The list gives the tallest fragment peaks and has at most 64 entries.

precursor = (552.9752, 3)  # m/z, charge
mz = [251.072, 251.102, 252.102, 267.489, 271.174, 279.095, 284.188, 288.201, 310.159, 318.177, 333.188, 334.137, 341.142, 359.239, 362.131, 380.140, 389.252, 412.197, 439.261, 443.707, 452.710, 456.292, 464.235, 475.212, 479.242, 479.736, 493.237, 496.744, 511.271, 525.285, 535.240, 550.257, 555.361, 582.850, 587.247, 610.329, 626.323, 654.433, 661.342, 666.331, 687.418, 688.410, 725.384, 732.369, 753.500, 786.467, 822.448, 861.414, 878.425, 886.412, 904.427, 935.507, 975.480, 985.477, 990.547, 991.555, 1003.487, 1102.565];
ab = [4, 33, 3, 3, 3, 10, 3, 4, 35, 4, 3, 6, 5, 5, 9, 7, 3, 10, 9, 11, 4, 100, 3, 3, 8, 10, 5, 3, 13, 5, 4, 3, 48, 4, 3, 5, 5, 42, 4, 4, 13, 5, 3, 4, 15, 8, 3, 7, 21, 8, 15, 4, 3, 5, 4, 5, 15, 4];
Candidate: DYTLGK(bio)VVVPALR
Certainty: strong, 90%
Formula: C76H125N19O20S
Calculated monoisotopic mass: 1655.9069 Da
Precursor mass error: -1.9 ppm
Matched intensity: 65%
Neutral mass: 1655.904 Da
Peak assignments:
| m/z | ion |
|---|---|
| 251.102 | a2 |
| 271.174 | y2-NH3 |
| 279.095 | b2 |
| 288.201 | y2 |
| 359.239 | y3 |
| 362.131 | b3-H2O |
| 380.140 | b3 |
| 439.261 | y4-NH3 |
| 443.707 | b6-H2O(2+) |
| 452.710 | b6(2+) |
| 456.292 | y4 |
| 475.212 | b4-H2O |
| 493.237 | b4 |
| 511.271 | internal GK(bio)V |
| 525.285 | internal LGK(bio) |
| 550.257 | b5 |
| 555.361 | y5 |
| 582.850 | y9(2+) |
| 654.433 | y6 |
| 753.500 | y7 |
| 886.412 | b6-H2O |
| 904.427 | b6 |
| 985.477 | b7-H2O |
| 1003.487 | b7 |
| 1102.565 | b8 |

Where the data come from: Sample from Myxococcus xanthus. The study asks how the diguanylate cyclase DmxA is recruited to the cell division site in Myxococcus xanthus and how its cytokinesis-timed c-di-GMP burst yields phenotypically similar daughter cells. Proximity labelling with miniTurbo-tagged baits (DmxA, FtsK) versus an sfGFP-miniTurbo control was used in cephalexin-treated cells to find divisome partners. Experimental condition: material: cells; treatment: biotin 100 µM and cephalexin 35 µg/ml; time: 4 h; medium: 1% CTT liquid medium; extract: streptavidin enrichment of biotinylated proteins, on-bead tryptic digest. Enzymatic digestion was performed using trypsin. Mass spectrometer: Orbitrap Exploris 480. Fragmentation method: HCD.